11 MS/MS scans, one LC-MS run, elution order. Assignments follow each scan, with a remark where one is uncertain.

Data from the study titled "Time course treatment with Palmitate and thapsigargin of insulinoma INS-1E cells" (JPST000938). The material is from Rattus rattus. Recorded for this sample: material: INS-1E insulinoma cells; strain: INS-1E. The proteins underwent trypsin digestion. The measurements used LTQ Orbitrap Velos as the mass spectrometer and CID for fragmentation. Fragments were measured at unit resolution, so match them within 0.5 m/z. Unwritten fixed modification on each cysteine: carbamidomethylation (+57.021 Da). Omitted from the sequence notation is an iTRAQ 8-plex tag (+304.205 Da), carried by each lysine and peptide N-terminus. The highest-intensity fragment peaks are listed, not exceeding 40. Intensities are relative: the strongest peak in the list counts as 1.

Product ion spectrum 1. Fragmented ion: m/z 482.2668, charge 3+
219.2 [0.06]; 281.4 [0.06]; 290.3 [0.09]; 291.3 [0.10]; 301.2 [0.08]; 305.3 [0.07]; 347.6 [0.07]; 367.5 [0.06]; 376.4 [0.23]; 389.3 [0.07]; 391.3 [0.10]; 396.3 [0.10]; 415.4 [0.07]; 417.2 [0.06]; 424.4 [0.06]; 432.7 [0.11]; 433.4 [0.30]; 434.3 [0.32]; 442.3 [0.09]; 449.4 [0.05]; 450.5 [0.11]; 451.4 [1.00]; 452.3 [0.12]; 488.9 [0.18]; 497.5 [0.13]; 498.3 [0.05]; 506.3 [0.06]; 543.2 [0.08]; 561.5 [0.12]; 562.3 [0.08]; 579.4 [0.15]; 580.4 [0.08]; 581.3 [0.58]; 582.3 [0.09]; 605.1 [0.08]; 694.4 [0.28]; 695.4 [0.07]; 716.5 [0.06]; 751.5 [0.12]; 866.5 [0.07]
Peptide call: EM(ox)LN(deam)GQK
How sure: 90%
Calculated monoisotopic mass: 1443.7853 Da
Matched intensity: 66%
Assigned peaks: 290.3: y2^2+; 291.3: b2^2+; 376.4: y4^2+; 396.3: b4-H2O^2+; 432.7: y5^2+; 434.3: b1; 451.4: y1; 452.3: y1 13C; 488.9: b6-H2O^2+; 506.3: y6^2+; 579.4: y2; 580.4: y2 13C; 581.3: b2; 582.3: b2 13C; 694.4: b3; 695.4: b3 13C; 751.5: y4; 866.5: b5

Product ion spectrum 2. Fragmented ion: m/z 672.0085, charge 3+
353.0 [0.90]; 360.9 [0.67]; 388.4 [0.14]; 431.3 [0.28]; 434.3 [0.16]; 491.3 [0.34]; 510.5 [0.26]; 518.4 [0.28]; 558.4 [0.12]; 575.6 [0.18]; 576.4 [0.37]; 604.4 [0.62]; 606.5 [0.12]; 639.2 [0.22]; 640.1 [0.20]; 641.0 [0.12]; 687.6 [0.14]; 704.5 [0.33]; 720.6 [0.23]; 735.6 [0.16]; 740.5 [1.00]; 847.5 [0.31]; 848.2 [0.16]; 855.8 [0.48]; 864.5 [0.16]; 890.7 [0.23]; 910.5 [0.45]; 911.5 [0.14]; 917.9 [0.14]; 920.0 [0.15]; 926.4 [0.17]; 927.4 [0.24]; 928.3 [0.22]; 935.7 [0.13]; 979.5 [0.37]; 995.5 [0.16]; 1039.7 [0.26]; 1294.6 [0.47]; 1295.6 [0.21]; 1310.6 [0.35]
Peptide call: TAEEEDEADP(ox)KR
How sure: 60%
Assigned peaks: 360.9: y3^2+; 518.4: y6^2+; 606.5: b3; 704.5: b10^2+; 720.6: y3; 735.6: b4; 864.5: b5; 979.5: b6; 1294.6: b9; 1295.6: b9 13C

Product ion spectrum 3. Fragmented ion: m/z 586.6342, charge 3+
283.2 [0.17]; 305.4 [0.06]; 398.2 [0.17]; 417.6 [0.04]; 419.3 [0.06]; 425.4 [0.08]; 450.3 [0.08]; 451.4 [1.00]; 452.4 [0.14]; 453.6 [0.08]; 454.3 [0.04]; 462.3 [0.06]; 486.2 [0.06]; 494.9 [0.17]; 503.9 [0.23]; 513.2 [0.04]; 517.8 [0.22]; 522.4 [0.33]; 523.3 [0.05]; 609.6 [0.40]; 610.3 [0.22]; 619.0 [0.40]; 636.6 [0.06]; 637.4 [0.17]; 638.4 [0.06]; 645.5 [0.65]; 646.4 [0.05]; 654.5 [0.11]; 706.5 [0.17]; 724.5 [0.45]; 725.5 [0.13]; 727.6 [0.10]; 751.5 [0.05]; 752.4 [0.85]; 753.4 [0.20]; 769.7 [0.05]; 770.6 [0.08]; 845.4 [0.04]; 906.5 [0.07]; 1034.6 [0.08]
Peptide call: NW(diox)DPGQDSAK
How sure: 90%
Calculated monoisotopic mass: 1756.8842 Da
Matched intensity: 80%
Assigned peaks: 305.4: y3^2+; 419.3: b1; 451.4: y1; 452.4: y1 13C; 494.9: y7-H2O^2+; 503.9: y7^2+; 517.8: b6^2+; 522.4: y2; 523.3: y2 13C; 609.6: y3; 619.0: b8^2+; 637.4: b2; 638.4: b2 13C; 645.5: b9-H2O^2+; 654.5: b9^2+; 706.5: y4-H2O; 724.5: y4; 725.5: y4 13C; 752.4: b3; 753.4: b3 13C; 906.5: b5; 1034.6: b6

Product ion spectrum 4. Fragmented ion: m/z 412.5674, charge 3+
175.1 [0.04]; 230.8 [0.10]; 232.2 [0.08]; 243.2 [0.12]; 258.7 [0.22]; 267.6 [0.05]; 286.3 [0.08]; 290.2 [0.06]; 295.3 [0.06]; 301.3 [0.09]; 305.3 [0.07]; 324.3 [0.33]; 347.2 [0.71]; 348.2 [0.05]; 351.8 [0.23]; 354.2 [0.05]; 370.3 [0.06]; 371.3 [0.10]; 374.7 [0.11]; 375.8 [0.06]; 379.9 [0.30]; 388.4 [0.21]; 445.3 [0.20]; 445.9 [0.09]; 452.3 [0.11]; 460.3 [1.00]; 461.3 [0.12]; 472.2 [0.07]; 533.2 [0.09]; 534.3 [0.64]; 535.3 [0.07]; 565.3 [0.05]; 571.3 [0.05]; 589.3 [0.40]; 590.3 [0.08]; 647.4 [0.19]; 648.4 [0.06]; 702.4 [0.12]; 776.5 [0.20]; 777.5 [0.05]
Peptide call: TQLEIN(deam)GR
How sure: 95%
Calculated monoisotopic mass: 1234.6824 Da
Matched intensity: 75%
Assigned peaks: 175.1: y1; 230.8: y4^2+; 232.2: y2; 286.3: y5-H2O^2+; 295.3: y5^2+; 324.3: b3^2+; 347.2: y3; 351.8: y6^2+; 379.9: b4-H2O^2+; 445.3: b5^2+; 460.3: y4; 461.3: y4 13C; 534.3: b2; 535.3: b2 13C; 571.3: y5-H2O; 589.3: y5; 590.3: y5 13C; 647.4: b3; 648.4: b3 13C; 702.4: y6; 776.5: b4; 777.5: b4 13C

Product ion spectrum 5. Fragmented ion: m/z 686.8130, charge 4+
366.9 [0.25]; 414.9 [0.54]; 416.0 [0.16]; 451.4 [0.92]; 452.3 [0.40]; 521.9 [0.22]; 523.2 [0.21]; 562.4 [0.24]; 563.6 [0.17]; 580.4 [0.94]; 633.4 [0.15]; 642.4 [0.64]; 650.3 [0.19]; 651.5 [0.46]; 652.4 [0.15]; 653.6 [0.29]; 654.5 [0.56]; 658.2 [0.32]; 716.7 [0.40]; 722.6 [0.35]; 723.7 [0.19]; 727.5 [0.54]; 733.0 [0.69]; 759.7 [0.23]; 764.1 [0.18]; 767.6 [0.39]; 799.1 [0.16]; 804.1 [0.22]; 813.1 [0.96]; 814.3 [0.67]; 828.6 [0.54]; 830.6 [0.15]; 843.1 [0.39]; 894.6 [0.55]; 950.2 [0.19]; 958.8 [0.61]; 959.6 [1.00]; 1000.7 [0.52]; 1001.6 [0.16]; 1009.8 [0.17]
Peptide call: TTRS(ph)PDTSAYCYETM(ox)EK
How sure: 80%
Alternatives: TT(ph)RSPDTSAYCYETM(ox)EK 5%
Localization is not certain.
Assigned peaks under the best match: 366.9: b4-H3PO4^2+; 451.4: y1; 521.9: b6^2+; 562.4: y2-H2O; 580.4: y2; 651.5: b9^2+; 722.6: y8^2+; 727.5: y3; 733.0: b10^2+; 764.1: b11-H3PO4^2+; 804.1: b11-H2O^2+; 813.1: b11^2+; 828.6: y4; 830.6: b4; 894.6: b12^2+; 950.2: b13-H2O^2+; 958.8: b13^2+; 1009.8: b14^2+

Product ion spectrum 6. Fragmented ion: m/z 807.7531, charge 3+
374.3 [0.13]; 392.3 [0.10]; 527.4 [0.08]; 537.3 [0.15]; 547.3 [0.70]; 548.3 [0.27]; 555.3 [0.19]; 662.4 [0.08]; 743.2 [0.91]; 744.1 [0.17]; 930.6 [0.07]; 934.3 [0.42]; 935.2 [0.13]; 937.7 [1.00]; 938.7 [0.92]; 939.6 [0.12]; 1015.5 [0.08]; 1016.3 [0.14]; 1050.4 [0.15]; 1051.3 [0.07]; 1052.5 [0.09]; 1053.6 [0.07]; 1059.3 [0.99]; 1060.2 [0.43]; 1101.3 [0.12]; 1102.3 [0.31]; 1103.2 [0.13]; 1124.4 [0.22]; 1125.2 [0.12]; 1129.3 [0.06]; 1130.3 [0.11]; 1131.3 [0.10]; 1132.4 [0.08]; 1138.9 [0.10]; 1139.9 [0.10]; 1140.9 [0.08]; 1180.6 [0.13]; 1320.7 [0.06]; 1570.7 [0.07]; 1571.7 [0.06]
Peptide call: SYPGIDKDFQDSGLDR
How sure: 99%
Calculated monoisotopic mass: 2420.2433 Da
Matched intensity: 46%
Assigned peaks: 392.3: b1; 537.3: b2-H2O; 547.3: y5; 548.3: y5 13C; 555.3: b2; 662.4: y6; 743.2: y10^2+ or b8^2+; 934.3: y14^2+; 937.7: b6 or y8; 1015.5: y15^2+; 1052.5: y9; 1053.6: y9 13C; 1124.4: b15^2+

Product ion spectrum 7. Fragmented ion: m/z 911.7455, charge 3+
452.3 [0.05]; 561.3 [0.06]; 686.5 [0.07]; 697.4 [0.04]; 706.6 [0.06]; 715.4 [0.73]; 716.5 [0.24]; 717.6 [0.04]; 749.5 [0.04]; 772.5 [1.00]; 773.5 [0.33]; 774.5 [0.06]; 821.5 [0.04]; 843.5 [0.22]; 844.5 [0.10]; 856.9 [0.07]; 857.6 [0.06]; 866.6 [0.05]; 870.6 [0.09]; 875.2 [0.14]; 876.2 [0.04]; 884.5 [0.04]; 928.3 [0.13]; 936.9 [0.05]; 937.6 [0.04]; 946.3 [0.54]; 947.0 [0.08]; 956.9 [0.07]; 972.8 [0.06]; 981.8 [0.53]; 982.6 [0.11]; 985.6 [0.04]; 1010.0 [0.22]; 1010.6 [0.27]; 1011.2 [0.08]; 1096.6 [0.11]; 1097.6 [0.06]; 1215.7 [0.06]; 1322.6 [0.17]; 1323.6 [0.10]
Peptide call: FSFCFSP(ox)EPEAEAAAGPGPCER
How sure: 35%
Assigned peaks: 452.3: b1; 561.3: y4; 686.5: b3; 706.6: y14^2+; 715.4: y6; 716.5: y6 13C; 772.5: y7; 773.5: y7 13C; 843.5: y8; 844.5: y8 13C; 875.2: b12^2+; 946.3: b14^2+; 972.8: b15-H2O^2+; 981.8: b15^2+; 985.6: y10; 1010.0: b16^2+; 1096.6: y11-H2O; 1215.7: b20^2+; 1322.6: b8; 1323.6: b8 13C

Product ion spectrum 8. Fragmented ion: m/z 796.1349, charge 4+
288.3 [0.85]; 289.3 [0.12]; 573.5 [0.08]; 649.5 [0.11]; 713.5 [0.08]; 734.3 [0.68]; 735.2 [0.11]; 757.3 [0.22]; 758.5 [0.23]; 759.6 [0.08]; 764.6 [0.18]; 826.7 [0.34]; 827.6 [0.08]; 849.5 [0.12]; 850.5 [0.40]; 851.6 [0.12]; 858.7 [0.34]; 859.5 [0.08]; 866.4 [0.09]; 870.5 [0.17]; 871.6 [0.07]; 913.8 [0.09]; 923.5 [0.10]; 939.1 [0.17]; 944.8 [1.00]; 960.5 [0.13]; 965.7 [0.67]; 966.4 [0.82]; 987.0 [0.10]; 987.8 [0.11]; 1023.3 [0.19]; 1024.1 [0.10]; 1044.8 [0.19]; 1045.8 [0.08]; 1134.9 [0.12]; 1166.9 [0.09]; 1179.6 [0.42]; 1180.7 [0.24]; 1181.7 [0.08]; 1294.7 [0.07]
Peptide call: NM(ox)FHPM(ox)DFEDDPLVLNEIREDLR
How sure: 30%
Alternatives: NM(ox)FHP(ox)MDFEDDPLVLNEIREDLR 5%
Localization is not certain.
Assigned peaks under the best match: 288.3: y2; 713.5: b3; 734.3: y12^2+; 850.5: b4; 851.6: b4 13C; 858.7: b11^2+; 913.8: y15^2+; 965.7: b21^3+; 987.0: y16^2+; 1044.8: y17^2+ or y8; 1166.9: y19^2+

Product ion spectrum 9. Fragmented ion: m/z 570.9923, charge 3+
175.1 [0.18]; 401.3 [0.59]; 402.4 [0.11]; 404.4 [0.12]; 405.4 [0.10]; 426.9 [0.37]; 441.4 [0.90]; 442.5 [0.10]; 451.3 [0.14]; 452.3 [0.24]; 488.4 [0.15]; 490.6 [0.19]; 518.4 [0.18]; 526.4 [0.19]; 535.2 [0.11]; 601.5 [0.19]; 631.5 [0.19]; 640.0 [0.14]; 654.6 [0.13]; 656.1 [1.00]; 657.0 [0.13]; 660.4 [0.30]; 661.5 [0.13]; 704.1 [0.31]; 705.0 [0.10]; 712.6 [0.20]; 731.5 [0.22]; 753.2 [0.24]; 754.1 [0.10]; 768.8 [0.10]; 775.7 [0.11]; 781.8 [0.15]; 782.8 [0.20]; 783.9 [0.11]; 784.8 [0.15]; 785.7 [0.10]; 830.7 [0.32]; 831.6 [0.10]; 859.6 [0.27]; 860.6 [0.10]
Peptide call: VNILDVASGDLIR, carrying a sodium ion in place of a proton (+21.982 Da) at an undetermined site
How sure: 90%
Assigned peaks: 175.1: y1; 401.3: y3; 402.4: y3 13C; 404.4: b1; 441.4: b5^2+; 518.4: b2; 526.4: b7^2+; 631.5: b3; 654.6: y12^2+; 656.1: b10^2+; 660.4: y6; 661.5: y6 13C; 712.6: b11^2+; 731.5: y7; 830.7: y8; 831.6: y8 13C

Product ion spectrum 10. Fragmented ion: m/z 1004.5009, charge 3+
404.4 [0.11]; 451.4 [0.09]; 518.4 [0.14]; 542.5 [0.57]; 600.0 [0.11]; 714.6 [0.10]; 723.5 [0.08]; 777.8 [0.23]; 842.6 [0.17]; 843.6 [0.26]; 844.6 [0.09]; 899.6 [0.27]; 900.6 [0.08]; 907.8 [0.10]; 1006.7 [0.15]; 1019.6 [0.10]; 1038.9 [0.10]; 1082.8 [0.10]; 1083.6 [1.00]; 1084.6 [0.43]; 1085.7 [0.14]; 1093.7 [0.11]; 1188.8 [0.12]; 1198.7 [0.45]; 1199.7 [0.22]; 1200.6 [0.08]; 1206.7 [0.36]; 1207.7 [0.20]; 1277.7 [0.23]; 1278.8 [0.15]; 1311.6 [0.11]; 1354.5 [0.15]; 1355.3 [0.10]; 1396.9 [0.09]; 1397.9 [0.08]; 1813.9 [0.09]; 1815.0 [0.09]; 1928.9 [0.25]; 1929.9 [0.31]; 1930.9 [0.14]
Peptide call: VNPVEYSIAM(ox)EFLDPSGPMM(diox)K
How sure: 70%
Alternatives: VNPVEYSIAM(ox)EFLDPSGPM(diox)MK 20%
Localization is not certain.
Assigned peaks under the best match: 404.4: b1; 451.4: y1; 518.4: b2; 542.5: y7^2+; 600.0: y8^2+; 714.6: b4; 777.8: b11^2+; 842.6: y4; 843.6: b5; 844.6: b5 13C; 899.6: y5; 900.6: y5 13C; 907.8: b13^2+; 1006.7: b6; 1083.6: y7; 1084.6: y7 13C; 1093.7: b7; 1188.8: b8-H2O; 1198.7: y8; 1206.7: b8; 1207.7: b8 13C; 1277.7: b9; 1278.8: b9 13C; 1311.6: y9; 1813.9: b13; 1815.0: b13 13C

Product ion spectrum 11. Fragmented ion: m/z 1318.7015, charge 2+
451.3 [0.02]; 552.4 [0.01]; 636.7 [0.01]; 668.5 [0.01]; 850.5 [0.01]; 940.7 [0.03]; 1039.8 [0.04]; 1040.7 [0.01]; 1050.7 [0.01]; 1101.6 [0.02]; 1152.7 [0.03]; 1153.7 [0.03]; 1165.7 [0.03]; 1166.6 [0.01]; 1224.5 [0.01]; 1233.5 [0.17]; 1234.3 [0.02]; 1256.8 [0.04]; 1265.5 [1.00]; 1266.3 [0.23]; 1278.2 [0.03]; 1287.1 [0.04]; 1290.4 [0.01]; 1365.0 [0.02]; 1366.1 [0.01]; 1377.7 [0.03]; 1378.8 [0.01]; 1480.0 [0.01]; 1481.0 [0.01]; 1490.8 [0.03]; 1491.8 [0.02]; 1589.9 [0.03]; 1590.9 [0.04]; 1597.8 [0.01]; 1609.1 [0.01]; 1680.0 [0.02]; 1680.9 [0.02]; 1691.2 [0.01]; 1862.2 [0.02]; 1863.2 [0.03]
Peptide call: EM(diox)SCIAEDVIIVTSSLTK
How sure: 85%
Calculated monoisotopic mass: 2635.3910 Da
Matched intensity: 56%
Assigned peaks: 451.3: y1; 552.4: y2; 940.7: y6; 1039.8: y7; 1040.7: y7 13C; 1152.7: y8; 1265.5: y9; 1365.0: y10; 1366.1: y10 13C; 1590.9: y12-H2O; 1597.8: b11